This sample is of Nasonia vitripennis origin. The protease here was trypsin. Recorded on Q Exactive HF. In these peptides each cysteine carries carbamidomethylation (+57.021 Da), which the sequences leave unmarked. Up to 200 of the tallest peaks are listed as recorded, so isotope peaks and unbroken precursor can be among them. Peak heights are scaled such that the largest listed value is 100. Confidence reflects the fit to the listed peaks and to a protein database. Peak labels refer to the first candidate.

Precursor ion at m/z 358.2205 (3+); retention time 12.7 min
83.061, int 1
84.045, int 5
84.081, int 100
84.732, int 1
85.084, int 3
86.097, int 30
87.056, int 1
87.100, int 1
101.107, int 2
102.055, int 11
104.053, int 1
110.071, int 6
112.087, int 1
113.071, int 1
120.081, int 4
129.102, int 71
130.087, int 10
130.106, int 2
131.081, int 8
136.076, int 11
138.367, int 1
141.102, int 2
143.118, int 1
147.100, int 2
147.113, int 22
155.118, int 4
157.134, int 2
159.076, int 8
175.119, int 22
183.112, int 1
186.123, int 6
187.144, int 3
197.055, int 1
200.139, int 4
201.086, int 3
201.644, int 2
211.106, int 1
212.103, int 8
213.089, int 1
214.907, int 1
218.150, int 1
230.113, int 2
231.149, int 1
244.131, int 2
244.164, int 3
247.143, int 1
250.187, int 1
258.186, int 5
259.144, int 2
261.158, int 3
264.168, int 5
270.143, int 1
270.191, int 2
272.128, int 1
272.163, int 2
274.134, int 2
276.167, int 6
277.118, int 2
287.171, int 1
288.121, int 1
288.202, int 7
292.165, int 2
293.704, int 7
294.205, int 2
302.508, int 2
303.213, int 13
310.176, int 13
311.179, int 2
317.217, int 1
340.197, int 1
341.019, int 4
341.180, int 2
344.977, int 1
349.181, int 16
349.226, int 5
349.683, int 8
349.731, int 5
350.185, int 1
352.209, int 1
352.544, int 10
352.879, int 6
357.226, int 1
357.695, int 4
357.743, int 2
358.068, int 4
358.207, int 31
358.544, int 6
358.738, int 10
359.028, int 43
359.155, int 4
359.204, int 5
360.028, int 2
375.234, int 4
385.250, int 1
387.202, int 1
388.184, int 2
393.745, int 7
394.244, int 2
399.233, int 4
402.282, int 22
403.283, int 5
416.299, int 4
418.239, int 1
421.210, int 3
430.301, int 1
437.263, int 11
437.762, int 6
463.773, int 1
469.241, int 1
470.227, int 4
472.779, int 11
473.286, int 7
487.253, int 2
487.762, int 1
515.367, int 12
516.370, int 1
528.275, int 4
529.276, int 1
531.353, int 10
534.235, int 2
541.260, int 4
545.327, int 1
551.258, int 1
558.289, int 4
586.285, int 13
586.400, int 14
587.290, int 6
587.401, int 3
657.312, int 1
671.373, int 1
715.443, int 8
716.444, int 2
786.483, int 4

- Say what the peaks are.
  175.119  y1+ +R
303.213  y2+ +K
402.282  y3+ +V
201.644  y3++
515.367  y4+ +L
258.186  y4++
586.400  y5+ +A
293.704  y5++
715.443  y6+ +E
786.483  y7+ +A
393.745  y7++
437.263  y8++ +S
472.779  y9++ +A
200.139  b2+ +KA
287.171  b3+ +S
487.253  b5+ +AE
244.131  b5++
558.289  b6+ +A
671.373  b7+ +L
349.226  y6-H2O++
463.773  y9-H2O++
183.112  b2-NH3+
270.143  b3-NH3+
340.197  b4-H2O+
341.180  b4-NH3+
469.241  b5-H2O+
470.227  b5-NH3+
541.260  b6-NH3+
101.107  a1+
352.544  p-NH3+++
212.103  internal-ASA-H2O
230.113  internal-ASA
288.121  internal-SAE
359.155  internal-ASAE
84.045  Imm-E-H2O
84.081  Imm-K-NH3
86.097  Imm-L/I
102.055  Imm-E
112.087  Imm-R-NH3
85.084  Imm-K-NH3 iso1
87.100  Imm-L/I iso1
294.205  y5++ iso1
352.879  p-NH3+++ iso1
394.244  y7++ iso1
403.283  y3+ iso1
437.762  y8++ iso1
516.370  y4+ iso1
587.401  y5+ iso1
716.444  y6+ iso1

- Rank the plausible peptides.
  KASAEALVKR - 99%

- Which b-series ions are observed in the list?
  b2, b3, b5, b6 and b7.

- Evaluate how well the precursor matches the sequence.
  The m/z calculates to 358.2206, so the error is -0.3 ppm.

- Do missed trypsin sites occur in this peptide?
  Missed sites: 2, after K1 and K9.